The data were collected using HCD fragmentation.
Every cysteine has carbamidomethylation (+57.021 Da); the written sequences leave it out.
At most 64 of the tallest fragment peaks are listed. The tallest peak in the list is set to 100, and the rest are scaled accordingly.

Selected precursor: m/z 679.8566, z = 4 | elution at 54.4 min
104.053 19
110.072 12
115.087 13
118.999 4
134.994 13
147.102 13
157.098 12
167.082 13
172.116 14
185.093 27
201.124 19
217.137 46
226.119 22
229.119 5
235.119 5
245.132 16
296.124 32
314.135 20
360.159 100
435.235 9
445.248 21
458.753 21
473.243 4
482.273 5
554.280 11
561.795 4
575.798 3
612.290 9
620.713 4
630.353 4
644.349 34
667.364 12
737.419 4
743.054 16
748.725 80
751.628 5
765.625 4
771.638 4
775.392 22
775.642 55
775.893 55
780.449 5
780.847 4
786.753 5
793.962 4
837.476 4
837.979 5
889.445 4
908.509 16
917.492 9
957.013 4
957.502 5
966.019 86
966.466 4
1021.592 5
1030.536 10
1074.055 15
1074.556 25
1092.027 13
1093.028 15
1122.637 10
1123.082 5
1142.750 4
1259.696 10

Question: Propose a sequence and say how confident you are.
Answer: MLDIPSEPCSLTIHTIQLIQHNR - high, 99%

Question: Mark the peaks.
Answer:
554.28 y4
667.36 y5
780.45 y6
908.51 y7
1021.59 y8
1122.64 y9
1259.70 y10
630.35 y10^2
737.42 y12^2
793.96 y13^2
837.48 y14^2
917.49 y15^2
966.02 y16^2
644.35 y16^3
1030.54 y17^2
1074.06 y18^2
748.73 y19^3
245.13 b2
360.16 b3
473.24 b4
957.01 y16-18^2
957.50 y16-17^2
217.14 a2
445.25 a4
157.10 internal PS-28
167.08 internal PS-18
185.09 internal PS
201.12 internal SL
229.12 internal LD
296.12 internal PSE-18
314.14 internal PSE
104.05 imm(M)
110.07 imm(H)
837.98 y14^2 iso1
1074.56 y18^2 iso1

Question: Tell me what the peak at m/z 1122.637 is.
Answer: Peak at m/z 1122.637, assigned y9: the last 9 residues (TIQLIQHNR), charge 1+.

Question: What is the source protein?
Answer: STAGA complex 65 subunit gamma (SUPT7L, O94864), residues 52 to 74.

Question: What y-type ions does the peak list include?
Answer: y4, y5, y6, y7, y8, y9, y10, y12, y13, y14, y15, y16, y17, y18 and y19.